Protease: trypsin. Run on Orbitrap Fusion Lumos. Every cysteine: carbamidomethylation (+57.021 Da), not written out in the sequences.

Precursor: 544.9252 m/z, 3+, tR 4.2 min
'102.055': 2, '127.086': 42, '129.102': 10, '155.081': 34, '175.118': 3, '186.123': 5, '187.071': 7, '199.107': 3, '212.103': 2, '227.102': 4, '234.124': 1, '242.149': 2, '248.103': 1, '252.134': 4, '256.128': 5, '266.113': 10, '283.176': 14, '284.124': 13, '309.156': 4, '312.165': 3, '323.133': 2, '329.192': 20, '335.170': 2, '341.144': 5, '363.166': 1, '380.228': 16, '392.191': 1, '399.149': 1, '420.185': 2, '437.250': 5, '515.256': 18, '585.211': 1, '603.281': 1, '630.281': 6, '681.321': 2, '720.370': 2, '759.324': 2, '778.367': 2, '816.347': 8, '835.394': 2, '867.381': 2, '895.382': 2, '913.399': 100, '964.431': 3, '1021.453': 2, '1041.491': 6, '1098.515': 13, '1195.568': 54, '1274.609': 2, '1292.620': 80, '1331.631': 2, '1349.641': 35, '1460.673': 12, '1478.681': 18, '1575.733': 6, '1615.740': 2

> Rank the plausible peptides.
* GPEGPPGKPGEDGEPGR 0.99

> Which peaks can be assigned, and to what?
102.055 [Imm-E], 127.086 [a2+], 155.081 [b2+], 175.118 [y1+], 186.123 [GK internal], 187.071 [EG internal], 199.107 [PE-CO internal], 227.102 [PE internal], 252.134 [GPP internal], 256.128 [a3+], 266.113 [b3-H2O+], 283.176 [PGK internal], 284.124 [b3+], 309.156 [GPPG internal], 312.165 [y3-NH3+], 323.133 [b4-H2O+], 329.192 [y3+], 341.144 [b4+], 380.228 [PPGK internal], 399.149 [PGED internal], 420.185 [b5-H2O+], 437.250 [PGKPG internal], 515.256 [y5+], 585.211 [PGEDGE internal], 630.281 [y6+], 720.370 [b8+], 759.324 [y7+], 816.347 [y8+], 895.382 [y9-H2O+], 913.399 [y9+], 1041.491 [y10+], 1098.515 [y11+], 1195.568 [y12+], 1274.609 [y13-H2O+], 1292.620 [y13+], 1331.631 [y14-H2O+], 1349.641 [y14+], 1460.673 [y15-H2O+], 1478.681 [y15+], 1575.733 [y16+]